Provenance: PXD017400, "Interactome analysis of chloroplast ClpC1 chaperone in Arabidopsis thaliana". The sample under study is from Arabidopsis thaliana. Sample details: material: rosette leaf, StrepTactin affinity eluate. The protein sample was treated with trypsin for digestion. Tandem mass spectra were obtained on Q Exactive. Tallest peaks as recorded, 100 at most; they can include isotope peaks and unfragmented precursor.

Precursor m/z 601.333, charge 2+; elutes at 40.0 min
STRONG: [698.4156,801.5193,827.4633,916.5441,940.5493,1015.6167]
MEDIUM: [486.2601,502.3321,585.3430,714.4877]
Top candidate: NFLELVPDVR [99%]
Modifications: none | Molecular formula: C55H88N14O16 | Calculated mass: 1200.6503 Da | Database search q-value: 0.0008 | Protein: COP9 signalosome complex subunit 1 (CSN1, P45432) | Residues: 287-296 | Species: Arabidopsis thaliana | Observed mass: 1200.651 Da
Interpreted peaks: y4 at 486.26, y5 at 585.34, y6 at 698.42, y7 at 827.46, y8 at 940.55